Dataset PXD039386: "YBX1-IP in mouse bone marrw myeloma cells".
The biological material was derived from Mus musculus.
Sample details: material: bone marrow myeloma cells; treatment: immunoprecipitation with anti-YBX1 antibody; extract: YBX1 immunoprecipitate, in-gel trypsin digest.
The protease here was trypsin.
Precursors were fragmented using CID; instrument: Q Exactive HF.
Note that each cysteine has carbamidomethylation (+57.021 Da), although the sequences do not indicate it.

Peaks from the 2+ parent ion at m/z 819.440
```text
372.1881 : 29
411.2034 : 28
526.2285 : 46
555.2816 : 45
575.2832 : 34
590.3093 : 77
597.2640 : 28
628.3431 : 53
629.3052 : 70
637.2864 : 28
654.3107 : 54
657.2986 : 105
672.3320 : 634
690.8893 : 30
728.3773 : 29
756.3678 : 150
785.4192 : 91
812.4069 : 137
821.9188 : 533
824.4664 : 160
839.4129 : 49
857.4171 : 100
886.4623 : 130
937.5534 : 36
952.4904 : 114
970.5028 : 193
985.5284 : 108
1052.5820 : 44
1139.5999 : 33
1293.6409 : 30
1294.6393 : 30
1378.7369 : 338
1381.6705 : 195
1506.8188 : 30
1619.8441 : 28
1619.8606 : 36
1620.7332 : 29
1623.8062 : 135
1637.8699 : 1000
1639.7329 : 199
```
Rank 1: MKPAASDLPVPAEGVR
Certainty: 0.90
PTMs: none
Molecular formula: C71H120N20O22S
Calculated monoisotopic mass: 1636.8607 Da
Share of listed intensity explained: 33%
Bond coverage: 7 of 15
Protein: Caldesmon 1 (Cald1, E9QA15)
Organism: Mus musculus
Neutral mass: 1636.865 Da
Specificity: one end was not made by the enzyme
Order not shown by the fragments: P3-A5, P9-V10, P11-R16
Peak assignments:
```text
372.1881 : 29 unassigned
411.2034 : 28 b(4)-NH3
526.2285 : 46 unassigned
555.2816 : 45 unassigned
575.2832 : 34 unassigned
590.3093 : 77 unassigned
597.2640 : 28 unassigned
628.3431 : 53 y(6)
629.3052 : 70 unassigned
637.2864 : 28 unassigned
654.3107 : 54 unassigned
657.2986 : 105 unassigned
672.3320 : 634 unassigned
690.8893 : 30 unassigned
728.3773 : 29 unassigned
756.3678 : 150 unassigned
785.4192 : 91 unassigned
812.4069 : 137 unassigned
821.9188 : 533 unassigned
824.4664 : 160 y(8)
839.4129 : 49 unassigned
857.4171 : 100 unassigned
886.4623 : 130 unassigned
937.5534 : 36 y(9)
952.4904 : 114 unassigned
970.5028 : 193 unassigned
985.5284 : 108 unassigned
1052.5820 : 44 y(10)
1139.5999 : 33 y(11)
1293.6409 : 30 unassigned
1294.6393 : 30 unassigned
1378.7369 : 338 y(14)
1381.6705 : 195 unassigned
1506.8188 : 30 y(15)
1619.8441 : 28 unassigned
1619.8606 : 36 unassigned
1620.7332 : 29 unassigned
1623.8062 : 135 unassigned
1637.8699 : 1000 prec
1639.7329 : 199 unassigned
```